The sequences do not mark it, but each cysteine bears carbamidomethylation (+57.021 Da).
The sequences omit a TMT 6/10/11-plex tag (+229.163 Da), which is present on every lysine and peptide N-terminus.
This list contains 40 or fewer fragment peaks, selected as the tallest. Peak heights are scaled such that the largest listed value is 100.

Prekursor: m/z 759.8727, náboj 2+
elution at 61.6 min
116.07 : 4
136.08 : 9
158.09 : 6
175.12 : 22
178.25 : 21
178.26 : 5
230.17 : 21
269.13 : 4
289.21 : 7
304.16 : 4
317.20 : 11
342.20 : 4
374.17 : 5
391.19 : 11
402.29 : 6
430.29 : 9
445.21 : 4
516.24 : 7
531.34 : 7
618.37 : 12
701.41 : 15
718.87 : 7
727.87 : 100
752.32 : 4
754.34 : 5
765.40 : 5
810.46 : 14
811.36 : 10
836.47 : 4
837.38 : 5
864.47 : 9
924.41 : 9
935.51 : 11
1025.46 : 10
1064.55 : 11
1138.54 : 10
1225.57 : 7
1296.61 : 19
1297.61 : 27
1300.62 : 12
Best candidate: SLTSM[Oxidation]YAESER - confident
Modifications: oxidation on M5 | Chemical formula: C60[13C]4H104N15[15N]O24S | Monoisotopic mass: 1517.7235 Da | Precursor mass error: +4.9 ppm | Backbone bonds with an ion: 8 of 10 | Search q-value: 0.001 | Neutral mass: 1517.731 Da
Marked peaks:
y(1): 175.12
y(2): 304.16
y(3): 391.19
y(6): 754.34
b(1): 317.20
b(2): 430.29
b(3): 531.34
b(4): 618.37
b(5): 765.40
y(1)-NH3: 158.09
y(3)-NH3: 374.17
y(7)-CH4SO: 837.38
y(8)-CH4SO: 924.41
y(9)-CH4SO: 1025.46
y(10)-CH4SO: 1138.54
b(5)-CH4SO: 701.41
b(6)-CH4SO: 864.47
b(7)-CH4SO: 935.51
b(8)-CH4SO: 1064.55
a(1): 289.21
a(2): 402.29
precursor-CH4SO 2+: 727.87
imm(Y): 136.08
cleaved tag: 230.17

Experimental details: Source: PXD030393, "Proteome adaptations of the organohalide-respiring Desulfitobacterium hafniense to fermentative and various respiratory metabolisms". Sample organism: Desulfitobacterium hafniense DCB-2. Sample conditions: strain: DCB-2; material: cells; extract: OFF-Gel peptide fraction; fraction: 02. Cleaved with trypsin. Mass spectrometer Orbitrap Fusion Lumos, fragmentation HCD.